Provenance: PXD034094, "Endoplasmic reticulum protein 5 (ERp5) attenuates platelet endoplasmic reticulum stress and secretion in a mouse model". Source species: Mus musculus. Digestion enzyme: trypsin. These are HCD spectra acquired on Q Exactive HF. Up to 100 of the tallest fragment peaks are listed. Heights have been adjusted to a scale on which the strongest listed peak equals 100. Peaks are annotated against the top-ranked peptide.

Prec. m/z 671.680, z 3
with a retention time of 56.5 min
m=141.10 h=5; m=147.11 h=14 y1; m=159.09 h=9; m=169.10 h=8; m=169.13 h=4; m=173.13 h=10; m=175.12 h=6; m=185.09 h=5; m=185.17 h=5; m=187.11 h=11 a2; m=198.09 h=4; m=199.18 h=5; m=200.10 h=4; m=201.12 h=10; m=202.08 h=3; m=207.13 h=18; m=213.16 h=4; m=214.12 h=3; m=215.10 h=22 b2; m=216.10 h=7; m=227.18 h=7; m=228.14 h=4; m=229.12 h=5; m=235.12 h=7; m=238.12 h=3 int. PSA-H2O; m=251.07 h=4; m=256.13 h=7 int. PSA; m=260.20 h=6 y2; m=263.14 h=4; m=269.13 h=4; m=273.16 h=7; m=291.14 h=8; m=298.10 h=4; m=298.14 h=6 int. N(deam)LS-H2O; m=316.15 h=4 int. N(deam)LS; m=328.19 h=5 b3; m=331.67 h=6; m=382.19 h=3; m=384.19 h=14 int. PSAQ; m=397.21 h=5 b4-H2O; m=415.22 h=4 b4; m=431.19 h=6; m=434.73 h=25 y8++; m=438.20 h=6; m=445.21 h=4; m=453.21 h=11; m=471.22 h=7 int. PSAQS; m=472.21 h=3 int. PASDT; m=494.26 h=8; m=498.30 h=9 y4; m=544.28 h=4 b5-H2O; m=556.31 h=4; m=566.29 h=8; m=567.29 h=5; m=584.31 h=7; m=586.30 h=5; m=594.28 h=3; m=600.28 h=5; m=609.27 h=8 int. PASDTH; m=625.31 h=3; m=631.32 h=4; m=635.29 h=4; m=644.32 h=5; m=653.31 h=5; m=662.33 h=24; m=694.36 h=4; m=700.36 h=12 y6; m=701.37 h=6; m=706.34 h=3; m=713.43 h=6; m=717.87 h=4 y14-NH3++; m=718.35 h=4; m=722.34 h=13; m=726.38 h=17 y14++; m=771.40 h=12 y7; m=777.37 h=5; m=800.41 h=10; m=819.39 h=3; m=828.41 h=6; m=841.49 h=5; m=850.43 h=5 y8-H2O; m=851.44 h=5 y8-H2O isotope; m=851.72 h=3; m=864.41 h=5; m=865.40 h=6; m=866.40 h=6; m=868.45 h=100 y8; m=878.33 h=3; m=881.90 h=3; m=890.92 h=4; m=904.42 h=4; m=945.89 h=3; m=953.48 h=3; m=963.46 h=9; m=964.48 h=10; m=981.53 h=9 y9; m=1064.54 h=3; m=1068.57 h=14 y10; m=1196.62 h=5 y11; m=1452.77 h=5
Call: VN(deam)LSFPSAQSLPASDTHLK, probability 98%
Mods: deamidation on N2; Elemental formula: C89H141N23O30; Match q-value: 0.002; Source protein: Pregnancy zone protein (Pzp, Q61838)